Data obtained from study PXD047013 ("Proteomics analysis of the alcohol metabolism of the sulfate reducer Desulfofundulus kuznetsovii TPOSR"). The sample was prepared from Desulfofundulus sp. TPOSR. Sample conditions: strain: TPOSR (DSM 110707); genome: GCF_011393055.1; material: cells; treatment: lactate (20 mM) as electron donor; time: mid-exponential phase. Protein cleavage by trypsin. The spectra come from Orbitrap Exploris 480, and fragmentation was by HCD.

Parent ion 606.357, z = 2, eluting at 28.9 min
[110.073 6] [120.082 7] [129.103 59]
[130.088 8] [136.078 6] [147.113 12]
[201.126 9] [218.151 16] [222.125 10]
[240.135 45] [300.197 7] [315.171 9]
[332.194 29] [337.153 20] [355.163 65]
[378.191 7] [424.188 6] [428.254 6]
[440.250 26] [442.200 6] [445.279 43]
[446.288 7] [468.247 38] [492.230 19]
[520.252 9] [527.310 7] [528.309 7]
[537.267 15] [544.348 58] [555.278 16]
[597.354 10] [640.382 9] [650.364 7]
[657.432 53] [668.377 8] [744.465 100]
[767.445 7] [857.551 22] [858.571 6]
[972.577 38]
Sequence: (pyro)-QKDLSIVLNAK
Estimated confidence: confident, 99%
Alternatives: none found
Elemental formula: C54H94N14O17
Protein: Putative ABC transport system substrate-binding protein (SAMN02745219_02680, A0A1M6JRJ3)
Fragment ions:
147.113  y1
218.151  y2
332.194  y3
445.279  y4
544.348  y5
657.432  y6
744.465  y7
857.551  y8
972.577  y9
240.135  b2
355.163  b3
468.247  b4
555.278  b5
129.103  y1-H2O
130.088  y1-NH3
201.126  y2-NH3
315.171  y3-NH3
428.254  y4-NH3
222.125  b2-H2O
337.153  b3-H2O
537.267  b5-H2O
440.250  a4
597.354  p-H2O++